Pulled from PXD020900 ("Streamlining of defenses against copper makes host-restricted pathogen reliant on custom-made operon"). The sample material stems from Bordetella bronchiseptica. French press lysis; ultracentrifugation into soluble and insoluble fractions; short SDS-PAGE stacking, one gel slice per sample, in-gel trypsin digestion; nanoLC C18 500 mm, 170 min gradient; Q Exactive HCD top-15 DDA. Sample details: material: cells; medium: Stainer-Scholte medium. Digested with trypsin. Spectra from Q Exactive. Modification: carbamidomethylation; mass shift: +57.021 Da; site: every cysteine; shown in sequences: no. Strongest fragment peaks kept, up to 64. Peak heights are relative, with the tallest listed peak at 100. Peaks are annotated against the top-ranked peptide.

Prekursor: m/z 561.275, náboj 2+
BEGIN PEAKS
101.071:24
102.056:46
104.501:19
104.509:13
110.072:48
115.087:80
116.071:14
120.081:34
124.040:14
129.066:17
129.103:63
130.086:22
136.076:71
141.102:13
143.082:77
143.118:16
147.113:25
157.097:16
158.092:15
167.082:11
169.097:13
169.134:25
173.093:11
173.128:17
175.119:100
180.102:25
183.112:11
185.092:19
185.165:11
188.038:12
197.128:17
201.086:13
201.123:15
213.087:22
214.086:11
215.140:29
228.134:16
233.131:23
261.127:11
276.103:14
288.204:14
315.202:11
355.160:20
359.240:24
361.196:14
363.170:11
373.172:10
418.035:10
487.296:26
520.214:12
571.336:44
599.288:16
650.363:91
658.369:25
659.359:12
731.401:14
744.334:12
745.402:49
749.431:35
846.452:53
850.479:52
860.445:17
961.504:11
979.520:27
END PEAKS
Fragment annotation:
175.119  y_1 +R
361.196  y_2 +W
571.336  y_4 +PL
658.369  y_5 +S
745.402  y_6 +S
846.452  y_7 +T
129.066  b_2 +AG
276.103  b_3 +M(ox)
158.092  y_1-NH3
101.071  a_2
Best hit: AGM(ox)TSSPLWR
How sure: 99%
Lower-ranked matches: none found
Modifications: oxidation on M3
Formula: C48H76N14O15S
Calculated monoisotopic mass: 1120.5335 Da
Cleavages seen: 7 of 9
Organism: Bordetella bronchiseptica
Apparently also in the isolation window: AAETVYQAIR [z=2] - b_2 143.082, y_2 288.204, y_3 359.240, b_4 373.172, y_4 487.296, y_5 650.363, y_6 749.431, y_7 850.479, y_8 979.520